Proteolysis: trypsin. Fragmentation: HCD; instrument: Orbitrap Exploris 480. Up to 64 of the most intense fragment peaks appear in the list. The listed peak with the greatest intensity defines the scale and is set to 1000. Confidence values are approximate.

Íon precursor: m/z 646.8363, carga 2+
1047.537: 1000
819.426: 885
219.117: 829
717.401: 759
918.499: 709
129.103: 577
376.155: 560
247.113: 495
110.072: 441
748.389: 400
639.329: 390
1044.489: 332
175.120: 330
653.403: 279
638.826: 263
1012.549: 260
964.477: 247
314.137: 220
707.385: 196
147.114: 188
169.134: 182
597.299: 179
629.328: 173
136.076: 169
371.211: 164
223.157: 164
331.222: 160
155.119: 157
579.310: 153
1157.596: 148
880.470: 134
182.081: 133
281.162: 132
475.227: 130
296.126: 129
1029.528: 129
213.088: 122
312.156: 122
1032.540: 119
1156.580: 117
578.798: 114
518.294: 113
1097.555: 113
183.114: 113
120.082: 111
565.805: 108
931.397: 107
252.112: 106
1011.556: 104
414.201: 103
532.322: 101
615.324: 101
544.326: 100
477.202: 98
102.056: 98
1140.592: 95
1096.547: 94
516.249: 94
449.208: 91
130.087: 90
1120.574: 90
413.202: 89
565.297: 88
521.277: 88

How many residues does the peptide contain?
Its length is 12 residues.

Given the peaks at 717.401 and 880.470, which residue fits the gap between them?
The match is tyrosine (Y): gap 163.069, residue mass 163.063.

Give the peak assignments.
129.10 is y1-H2O | 130.09 is y1-NH3 | 136.08 is imm. Y | 147.11 is y1 | 169.13 is a2 | 312.16 is b3 | 413.20 is b4 | 521.28 is y5 | 565.30 is y11-CH4SO 2+ | 597.30 is y11 2+ | 653.40 is y7-CH4SO | 717.40 is y7 | 880.47 is y8 | 964.48 is y9-NH3 | 1032.54 is y10-CH4SO | 1096.55 is y10 | 1097.56 is y10 iso1

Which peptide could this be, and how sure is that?
  VPDTYPVGAM[Oxidation]VK (confidence 0.99)

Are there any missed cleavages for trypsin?
There are none.

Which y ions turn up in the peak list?
y1, y5, y7, y8, y10 and y11.